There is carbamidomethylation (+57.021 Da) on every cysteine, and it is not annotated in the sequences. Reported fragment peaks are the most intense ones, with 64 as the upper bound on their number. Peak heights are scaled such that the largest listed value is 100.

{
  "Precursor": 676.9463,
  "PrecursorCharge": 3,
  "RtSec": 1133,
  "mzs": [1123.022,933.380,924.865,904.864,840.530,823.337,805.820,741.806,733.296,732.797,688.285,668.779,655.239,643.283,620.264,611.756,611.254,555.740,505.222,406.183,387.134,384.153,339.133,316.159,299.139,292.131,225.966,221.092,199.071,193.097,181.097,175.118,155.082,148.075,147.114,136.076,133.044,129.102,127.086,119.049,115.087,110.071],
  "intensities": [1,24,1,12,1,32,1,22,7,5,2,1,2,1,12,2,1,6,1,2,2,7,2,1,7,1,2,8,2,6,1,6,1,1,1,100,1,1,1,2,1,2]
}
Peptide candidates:
1. YGYYQDETTGRCEACR (prob. 0.99)
Elemental formula: C83H121N25O31S2
Share of listed intensity explained: 88%
Bonds covered: 9 of 15
Protein: Tumor necrosis factor receptor superfamily member 16 (NGFR, P08138)
Location: 111-126
Precursor neutral mass: 2027.817 Da
Order taken from the database: Q5-D6, T9-E13, A14-C15
Ion assignments: 136.08 [imm. Y], 823.34 [y13++], 933.38 [y15++], 741.81 [y12++], 904.86 [y14++], 620.26 [y10++], 221.09 [b2], 733.30 [y12-NH3++], 384.15 [b3], 175.12 [y1], 193.10 [a2], 555.74 [y9++], 732.80 [y12-H2O++], 406.18 [y3], 339.13 [y5-H2O++], 611.76 [y10-NH3++], 668.78 [y11-H2O++], 924.87 [y15-NH3++], 611.25 [y10-H2O++], 505.22 [y8++], 292.13 [internal YQ], 133.04 [imm. C(cam)]

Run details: Organism(s): Homo sapiens. Ion dissociation was performed by HCD.